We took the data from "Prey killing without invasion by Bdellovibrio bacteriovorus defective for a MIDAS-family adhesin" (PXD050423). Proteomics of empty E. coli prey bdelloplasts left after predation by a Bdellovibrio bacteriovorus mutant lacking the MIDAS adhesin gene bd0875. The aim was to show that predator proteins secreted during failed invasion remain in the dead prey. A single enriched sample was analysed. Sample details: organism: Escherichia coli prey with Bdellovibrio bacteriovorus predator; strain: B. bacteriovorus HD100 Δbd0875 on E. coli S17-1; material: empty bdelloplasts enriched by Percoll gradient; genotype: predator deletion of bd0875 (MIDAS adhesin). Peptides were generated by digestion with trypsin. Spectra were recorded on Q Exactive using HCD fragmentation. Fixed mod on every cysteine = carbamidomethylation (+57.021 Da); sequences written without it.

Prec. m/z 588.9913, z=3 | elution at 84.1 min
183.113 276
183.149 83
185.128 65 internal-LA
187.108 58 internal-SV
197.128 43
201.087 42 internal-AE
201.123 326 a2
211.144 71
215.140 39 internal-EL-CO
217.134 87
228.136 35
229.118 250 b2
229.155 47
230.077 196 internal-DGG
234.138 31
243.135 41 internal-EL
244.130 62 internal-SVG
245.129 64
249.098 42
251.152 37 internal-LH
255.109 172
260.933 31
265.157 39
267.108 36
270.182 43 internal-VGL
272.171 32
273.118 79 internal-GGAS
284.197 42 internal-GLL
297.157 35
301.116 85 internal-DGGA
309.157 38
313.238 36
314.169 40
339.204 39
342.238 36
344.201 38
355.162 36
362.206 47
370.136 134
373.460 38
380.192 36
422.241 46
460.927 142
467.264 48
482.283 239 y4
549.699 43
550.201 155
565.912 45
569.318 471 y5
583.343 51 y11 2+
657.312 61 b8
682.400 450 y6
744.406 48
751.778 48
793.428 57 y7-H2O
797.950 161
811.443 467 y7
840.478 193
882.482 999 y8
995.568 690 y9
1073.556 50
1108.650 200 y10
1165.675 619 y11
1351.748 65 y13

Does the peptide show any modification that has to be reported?
None.

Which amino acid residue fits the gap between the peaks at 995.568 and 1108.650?
Between the peaks lies a gap of 113.082, matching leucine or isoleucine (L/I), for which the residue mass is 113.084.

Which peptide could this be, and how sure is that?
LDGGASVGLLAELSGLHR
Estimated probability: 99%